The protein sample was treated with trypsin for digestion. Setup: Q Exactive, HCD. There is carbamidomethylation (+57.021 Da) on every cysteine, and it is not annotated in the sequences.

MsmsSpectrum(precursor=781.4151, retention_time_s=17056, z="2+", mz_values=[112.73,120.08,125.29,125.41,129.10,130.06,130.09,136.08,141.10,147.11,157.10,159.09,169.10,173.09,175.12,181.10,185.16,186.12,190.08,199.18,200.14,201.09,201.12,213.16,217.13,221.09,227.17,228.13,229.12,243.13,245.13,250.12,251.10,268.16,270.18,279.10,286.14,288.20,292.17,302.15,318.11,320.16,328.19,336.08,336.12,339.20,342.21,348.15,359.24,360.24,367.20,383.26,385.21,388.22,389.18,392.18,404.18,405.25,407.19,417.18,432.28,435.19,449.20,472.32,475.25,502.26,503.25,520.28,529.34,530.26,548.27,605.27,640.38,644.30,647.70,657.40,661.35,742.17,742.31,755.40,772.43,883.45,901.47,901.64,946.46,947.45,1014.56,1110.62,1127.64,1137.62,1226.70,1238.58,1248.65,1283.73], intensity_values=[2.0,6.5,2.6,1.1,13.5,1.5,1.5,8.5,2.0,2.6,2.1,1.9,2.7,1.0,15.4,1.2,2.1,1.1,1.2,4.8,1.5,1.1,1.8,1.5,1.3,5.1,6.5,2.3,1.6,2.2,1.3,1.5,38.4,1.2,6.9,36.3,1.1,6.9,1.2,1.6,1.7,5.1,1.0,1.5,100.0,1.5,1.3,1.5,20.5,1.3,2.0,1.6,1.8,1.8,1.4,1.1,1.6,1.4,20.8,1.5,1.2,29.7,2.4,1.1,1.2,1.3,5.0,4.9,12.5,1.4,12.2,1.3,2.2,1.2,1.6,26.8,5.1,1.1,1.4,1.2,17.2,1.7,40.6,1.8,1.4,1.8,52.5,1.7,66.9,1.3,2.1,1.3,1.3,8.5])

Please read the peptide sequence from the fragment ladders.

In neutral form, the 2+ precursor at m/z 781.4151 has a mass of 1560.816 Da.

y series, reading in from the C-terminus, initial value water plus a proton (19.018):
y1 175.12: +156.10 = R
y2 288.20: +113.08 = L/I
y3 359.24: +71.04 = A
y4 472.32: +113.08 = L/I
y5 529.34: +57.02 = G
y6 657.40: +128.06 = Q
y7 772.43: +115.03 = D
y8 901.47: +129.04 = E
y9 1014.56: +113.09 = L/I
y10 1127.64: +113.08 = L/I
y11 1226.70: +99.06 = V
y12 1283.73: +57.03 = G
Step from the final y ion to the whole peptide (MH+): 278.09 = a mass that would fit D + Y, or F + M, or M + M(+15.99)

b fragments, read from the N-terminus, starting with one proton (1.007):
b2 279.10: +278.09 = a mass that would fit D + Y, or F + M, or M + M(+15.99)
b3 336.12: +57.02 = G
b4 435.19: +99.07 = V
b5 548.27: +113.08 = L/I
b6 661.35: +113.08 = L/I

These steps get as far as (278.09 Da)GVLLEDQGLALR, leaving the gaps open. L = Leu or Ile.

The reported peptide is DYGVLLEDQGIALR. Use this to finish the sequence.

DY weighs 278.090, for the gap of 278.09.
The whole peptide comes to 1560.815 Da, against 1560.816 measured.

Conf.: very strong, 99%
Peaks accounted for: int(GV-CO) = 129.10, immonium Y = 136.08, int(GV) = 157.10, y1+ = 175.12, int(VL-CO) = 185.16, int(LL-CO) = 199.18, int(VL) = 213.16, int(YG) = 221.09, int(LL) = 227.17, int(LE) = 243.13, a2+ = 251.10, int(GVL) = 270.18, b2+ = 279.10, y2+ = 288.20, b3-H2O+ = 318.11, int(YGV) = 320.16, b3+ = 336.12, y3+ = 359.24, int(GVLL) = 383.26, a4+ = 407.19, b4-H2O+ = 417.18, b4+ = 435.19, y4+ = 472.32, a5+ = 520.28, y5+ = 529.34, b5-H2O+ = 530.26, b5+ = 548.27, y6-NH3+ = 640.38, y6+ = 657.40, b6+ = 661.35, y7-NH3+ = 755.40, y7+ = 772.43, y8+ = 901.47, y9+ = 1014.56, y10-NH3+ = 1110.62, y10+ = 1127.64, y11+ = 1226.70, y12+ = 1283.73